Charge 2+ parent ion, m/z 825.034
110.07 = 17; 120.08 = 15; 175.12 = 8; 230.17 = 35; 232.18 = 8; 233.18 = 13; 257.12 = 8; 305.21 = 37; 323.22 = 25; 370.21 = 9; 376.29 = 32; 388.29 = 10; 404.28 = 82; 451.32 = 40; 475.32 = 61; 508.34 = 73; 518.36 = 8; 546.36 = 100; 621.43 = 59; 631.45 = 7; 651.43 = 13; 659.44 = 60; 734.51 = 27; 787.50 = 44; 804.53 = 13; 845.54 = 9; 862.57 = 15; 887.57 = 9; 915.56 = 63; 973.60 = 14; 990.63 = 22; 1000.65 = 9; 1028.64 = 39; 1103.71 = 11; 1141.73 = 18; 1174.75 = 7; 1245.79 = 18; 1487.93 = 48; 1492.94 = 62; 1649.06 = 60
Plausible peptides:
  (tmtpro)-VAAIQQILGK(tmtpro): 99%
Modified residues: a TMTpro tag on the N-terminus and a TMTpro tag on K10
Elemental formula: C63[13C]14H135N15[15N]4O19
Calculated mass: 1648.0533 Da
Cleavages seen: 9 of 9
Protein match: Superkiller complex protein 3 (SKIC3, Q6PGP7)
Location: 638-647
Species: Homo sapiens
Order not fixed by the main ion series: none
Assigned peaks:
110.07 = 17 = ?; 120.08 = 15 = ?; 175.12 = 8 = ?; 230.17 = 35 = ?; 232.18 = 8 = ?; 233.18 = 13 = ?; 257.12 = 8 = internal QQ; 305.21 = 37 = whole tag; 323.22 = 25 = ?; 370.21 = 9 = internal IQQ; 376.29 = 32 = a1+; 388.29 = 10 = ?; 404.28 = 82 = b1+; 451.32 = 40 = y1+; 475.32 = 61 = b2+; 508.34 = 73 = y2+; 518.36 = 8 = a3+; 546.36 = 100 = b3+; 621.43 = 59 = y3+; 631.45 = 7 = a4+; 651.43 = 13 = ?; 659.44 = 60 = b4+; 734.51 = 27 = y4+; 787.50 = 44 = b5+; 804.53 = 13 = ?; 845.54 = 9 = y5-NH3+; 862.57 = 15 = y5+; 887.57 = 9 = a6+; 915.56 = 63 = b6+; 973.60 = 14 = y6-NH3+; 990.63 = 22 = y6+; 1000.65 = 9 = a7+; 1028.64 = 39 = b7+; 1103.71 = 11 = y7+; 1141.73 = 18 = b8+; 1174.75 = 7 = y8+; 1245.79 = 18 = y9+; 1487.93 = 48 = ?; 1492.94 = 62 = ?; 1649.06 = 60 = precursor+

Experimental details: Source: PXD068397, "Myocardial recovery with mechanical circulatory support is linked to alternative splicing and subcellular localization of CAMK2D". Sample species: Homo sapiens. The digestion used trypsin. The mass spectrometer was Q Exactive HF-X. The software merged each recognised isotope cluster into one peak at charge 1.